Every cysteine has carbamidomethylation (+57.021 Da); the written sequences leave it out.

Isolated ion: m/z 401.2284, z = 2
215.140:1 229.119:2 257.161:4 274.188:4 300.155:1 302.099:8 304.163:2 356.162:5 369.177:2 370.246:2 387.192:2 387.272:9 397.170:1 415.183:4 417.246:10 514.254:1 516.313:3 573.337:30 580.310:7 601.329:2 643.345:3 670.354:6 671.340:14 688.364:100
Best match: IN(+0.98)GEIVR
Posterior probability: 99%
Modified residues: deamidation on N2 | Molecular formula: C34H60N10O12 | Precursor error: +3.8 ppm | Bonds covered: 5 of 6 | Protein's organism: Galleria mellonella | Measured neutral mass: 800.442 Da | Order taken from the database: V6-R7
Matched peaks: y6 (688.364) | y5 (573.337) | y6-NH3 (671.340) | y3 (387.272) | internal-N(+0.98)GE (302.099) | y6-H2O (670.354) | y2-NH3 (257.161) | y2 (274.188) | b4 (415.183) | y4 (516.313) | b2 (229.119) | y3-NH3 (370.246) | b4-H2O (397.170) | internal-GEI (300.155)

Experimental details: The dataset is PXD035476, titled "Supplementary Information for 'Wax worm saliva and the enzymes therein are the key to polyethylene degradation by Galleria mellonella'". The sample derives from Galleria mellonella. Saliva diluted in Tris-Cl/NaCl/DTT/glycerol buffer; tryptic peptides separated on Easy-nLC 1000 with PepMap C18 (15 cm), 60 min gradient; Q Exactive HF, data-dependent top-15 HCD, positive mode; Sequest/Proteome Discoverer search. Recorded for this sample: material: saliva; time: larva; medium: beeswax. The digest was prepared with trypsin. Note that the instrument was Q Exactive HF.